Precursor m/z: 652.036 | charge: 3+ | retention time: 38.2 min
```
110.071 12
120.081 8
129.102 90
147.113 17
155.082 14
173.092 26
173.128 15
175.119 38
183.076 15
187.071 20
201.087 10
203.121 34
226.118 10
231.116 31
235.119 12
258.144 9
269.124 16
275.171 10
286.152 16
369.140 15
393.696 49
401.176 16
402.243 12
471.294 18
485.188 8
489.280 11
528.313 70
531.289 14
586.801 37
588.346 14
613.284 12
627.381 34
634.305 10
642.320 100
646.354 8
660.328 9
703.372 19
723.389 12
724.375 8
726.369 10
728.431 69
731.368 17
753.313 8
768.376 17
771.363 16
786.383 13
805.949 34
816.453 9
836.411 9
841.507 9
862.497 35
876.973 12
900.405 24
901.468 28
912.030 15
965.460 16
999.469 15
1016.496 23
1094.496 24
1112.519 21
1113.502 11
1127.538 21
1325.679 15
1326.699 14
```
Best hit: MVLPRKPASGTLDVSLNR, 0.99
Modifications: none
Cleavages seen: 10 of 17
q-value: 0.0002
Source protein: COP9 signalosome complex subunit 8 (Cops8, Q8VBV7)
Order taken from the database: P4-A8, S9-T11, L16-N17
Annotated peaks:
y1	175.12
a2	203.12
b2	231.12
y3	402.24
y4	489.28
y10^2+	531.29
y5	588.35
precursor-NH3^3+	646.35
y6	703.37
y15^2+	805.95
y7	816.45
y16^2+	862.50
y17^2+	912.03
Another precursor seems to contribute: EAGELKPEEEITVGPVQK (3+, m/z 651.68): y1 147.11, b2 201.09, y2 275.17, y4 471.29, y5 528.31, y6 627.38, y7 728.43

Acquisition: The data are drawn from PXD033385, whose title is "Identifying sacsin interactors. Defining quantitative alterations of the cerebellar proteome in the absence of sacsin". Species in the dataset: Homo sapiens and Mus musculus. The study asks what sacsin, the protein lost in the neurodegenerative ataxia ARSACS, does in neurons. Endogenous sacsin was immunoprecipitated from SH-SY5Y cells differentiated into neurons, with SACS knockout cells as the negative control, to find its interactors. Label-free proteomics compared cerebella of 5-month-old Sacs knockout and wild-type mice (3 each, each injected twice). Digestion: trypsin. Fragmentation mode: HCD.